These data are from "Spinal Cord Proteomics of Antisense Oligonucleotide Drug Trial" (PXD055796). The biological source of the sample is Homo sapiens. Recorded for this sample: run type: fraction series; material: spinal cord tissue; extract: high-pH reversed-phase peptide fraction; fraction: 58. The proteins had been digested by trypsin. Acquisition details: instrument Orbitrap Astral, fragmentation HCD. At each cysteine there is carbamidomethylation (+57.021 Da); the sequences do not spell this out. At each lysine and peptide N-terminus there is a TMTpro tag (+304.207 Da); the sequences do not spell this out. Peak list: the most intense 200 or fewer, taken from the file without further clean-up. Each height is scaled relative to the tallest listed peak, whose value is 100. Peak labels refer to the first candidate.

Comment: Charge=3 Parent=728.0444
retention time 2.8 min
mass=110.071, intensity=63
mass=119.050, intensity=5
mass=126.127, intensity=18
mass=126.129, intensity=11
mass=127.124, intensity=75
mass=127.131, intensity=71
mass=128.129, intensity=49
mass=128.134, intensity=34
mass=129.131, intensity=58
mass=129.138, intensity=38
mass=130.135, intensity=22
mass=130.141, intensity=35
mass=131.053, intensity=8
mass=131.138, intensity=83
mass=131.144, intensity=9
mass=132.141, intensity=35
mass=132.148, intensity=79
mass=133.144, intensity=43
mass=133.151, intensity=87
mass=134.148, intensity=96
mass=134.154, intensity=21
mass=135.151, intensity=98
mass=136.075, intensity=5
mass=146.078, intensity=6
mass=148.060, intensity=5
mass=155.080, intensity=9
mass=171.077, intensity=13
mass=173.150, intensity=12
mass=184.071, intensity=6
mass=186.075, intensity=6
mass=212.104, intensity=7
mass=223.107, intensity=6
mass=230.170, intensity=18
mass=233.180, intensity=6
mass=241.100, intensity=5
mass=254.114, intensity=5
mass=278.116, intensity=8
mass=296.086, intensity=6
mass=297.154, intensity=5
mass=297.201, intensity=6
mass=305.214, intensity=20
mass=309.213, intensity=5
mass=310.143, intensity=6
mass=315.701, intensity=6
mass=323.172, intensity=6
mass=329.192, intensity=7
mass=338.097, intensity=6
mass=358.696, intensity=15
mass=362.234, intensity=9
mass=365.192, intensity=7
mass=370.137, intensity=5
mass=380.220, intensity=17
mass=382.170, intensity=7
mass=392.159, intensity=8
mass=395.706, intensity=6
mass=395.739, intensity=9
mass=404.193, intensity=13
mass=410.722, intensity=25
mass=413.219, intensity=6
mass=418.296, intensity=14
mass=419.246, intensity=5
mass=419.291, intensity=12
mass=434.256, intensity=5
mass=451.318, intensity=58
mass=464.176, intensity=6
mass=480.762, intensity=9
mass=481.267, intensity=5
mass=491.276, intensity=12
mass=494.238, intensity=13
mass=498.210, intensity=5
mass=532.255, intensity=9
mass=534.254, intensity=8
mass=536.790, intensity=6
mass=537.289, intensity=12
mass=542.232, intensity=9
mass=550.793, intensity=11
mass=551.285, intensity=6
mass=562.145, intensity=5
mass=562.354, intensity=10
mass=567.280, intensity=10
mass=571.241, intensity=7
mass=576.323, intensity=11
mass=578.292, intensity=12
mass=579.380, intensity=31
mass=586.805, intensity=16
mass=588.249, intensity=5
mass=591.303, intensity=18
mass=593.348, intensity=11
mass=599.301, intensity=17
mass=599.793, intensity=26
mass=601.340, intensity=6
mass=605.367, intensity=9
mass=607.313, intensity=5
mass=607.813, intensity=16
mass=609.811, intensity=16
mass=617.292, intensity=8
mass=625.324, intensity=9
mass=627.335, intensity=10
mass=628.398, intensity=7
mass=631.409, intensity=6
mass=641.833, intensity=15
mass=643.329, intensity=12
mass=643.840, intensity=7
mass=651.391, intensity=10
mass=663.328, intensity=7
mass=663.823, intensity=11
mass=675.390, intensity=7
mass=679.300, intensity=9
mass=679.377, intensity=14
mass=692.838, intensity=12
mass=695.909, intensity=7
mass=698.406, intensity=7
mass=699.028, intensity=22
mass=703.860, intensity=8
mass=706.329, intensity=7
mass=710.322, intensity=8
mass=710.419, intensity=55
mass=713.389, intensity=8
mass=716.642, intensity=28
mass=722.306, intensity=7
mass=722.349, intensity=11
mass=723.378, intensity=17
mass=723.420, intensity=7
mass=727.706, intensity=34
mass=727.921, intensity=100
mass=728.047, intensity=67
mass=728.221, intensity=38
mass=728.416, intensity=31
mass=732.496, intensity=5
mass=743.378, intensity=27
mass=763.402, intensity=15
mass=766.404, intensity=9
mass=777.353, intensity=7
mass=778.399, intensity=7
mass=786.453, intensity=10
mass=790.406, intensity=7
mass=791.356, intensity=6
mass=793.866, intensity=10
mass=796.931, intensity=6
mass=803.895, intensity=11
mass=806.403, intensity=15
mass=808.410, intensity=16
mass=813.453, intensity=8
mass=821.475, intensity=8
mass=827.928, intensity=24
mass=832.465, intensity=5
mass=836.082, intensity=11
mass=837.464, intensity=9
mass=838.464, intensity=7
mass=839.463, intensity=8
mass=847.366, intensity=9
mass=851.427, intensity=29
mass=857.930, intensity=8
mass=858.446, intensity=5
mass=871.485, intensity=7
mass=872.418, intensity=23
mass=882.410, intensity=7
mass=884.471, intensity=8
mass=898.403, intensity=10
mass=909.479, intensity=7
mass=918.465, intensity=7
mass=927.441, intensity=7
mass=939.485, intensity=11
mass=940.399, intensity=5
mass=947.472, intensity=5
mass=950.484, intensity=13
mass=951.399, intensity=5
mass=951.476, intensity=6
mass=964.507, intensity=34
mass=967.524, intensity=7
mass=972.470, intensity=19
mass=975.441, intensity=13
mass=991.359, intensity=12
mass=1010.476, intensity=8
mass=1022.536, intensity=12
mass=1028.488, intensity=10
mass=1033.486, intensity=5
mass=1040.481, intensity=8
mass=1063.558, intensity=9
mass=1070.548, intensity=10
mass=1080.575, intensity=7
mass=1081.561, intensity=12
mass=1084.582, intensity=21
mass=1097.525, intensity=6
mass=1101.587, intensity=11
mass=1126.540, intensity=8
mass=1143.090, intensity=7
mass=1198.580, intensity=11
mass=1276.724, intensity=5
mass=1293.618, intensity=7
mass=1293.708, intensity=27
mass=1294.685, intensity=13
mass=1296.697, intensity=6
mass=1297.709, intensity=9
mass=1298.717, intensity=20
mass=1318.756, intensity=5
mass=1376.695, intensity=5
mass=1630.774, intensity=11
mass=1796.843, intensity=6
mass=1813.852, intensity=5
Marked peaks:
m/z 451.318: y1
m/z 579.380: y2
m/z 710.419: y3
m/z 839.463: y4
m/z 967.524: y5
m/z 1081.561: y6
m/z 609.811: y7²⁺
m/z 593.348: b2
m/z 851.427: b4
m/z 964.507: b5
m/z 551.285: b6²⁺
m/z 562.354: y2-NH3
m/z 950.484: y5-NH3
m/z 1063.558: y6-H2O
m/z 576.323: b2-NH3
m/z 947.472: b5-NH3
m/z 1198.580: b7-NH3
m/z 599.301: b7-H2O²⁺
m/z 599.793: b7-NH3²⁺
m/z 663.328: b8-H2O²⁺
m/z 663.823: b8-NH3²⁺
m/z 793.866: b10-NH3²⁺
m/z 728.047: precursor³⁺
m/z 365.192: internal LHN
m/z 494.238: internal ELHN
m/z 110.071: immonium H
m/z 305.214: whole tag
m/z 126.127: reporter ion
m/z 126.129: reporter ion
m/z 127.124: reporter ion
m/z 127.131: reporter ion
m/z 128.129: reporter ion
m/z 128.134: reporter ion
m/z 129.131: reporter ion
m/z 129.138: reporter ion
m/z 130.135: reporter ion
m/z 130.141: reporter ion
m/z 131.138: reporter ion
m/z 131.144: reporter ion
m/z 132.141: reporter ion
m/z 132.148: reporter ion
m/z 133.144: reporter ion
m/z 133.151: reporter ion
m/z 134.148: reporter ion
m/z 134.154: reporter ion
m/z 135.151: reporter ion
Interpretation: R[Deamidated]MEELHNQEMQK
Confidence in the match: probable
Alternatives: none close
Modified residues: citrullination on R1; Monoisotopic mass: 2181.1168 Da; Mass error: -2.5 ppm; Explained intensity: 49%; Backbone bonds with an ion: 9 of 11; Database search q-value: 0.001; Protein match: Splicing factor, proline- and glutamine-rich (SFPQ, P23246); Species: Homo sapiens; Residues the ladder does not order: R1-M2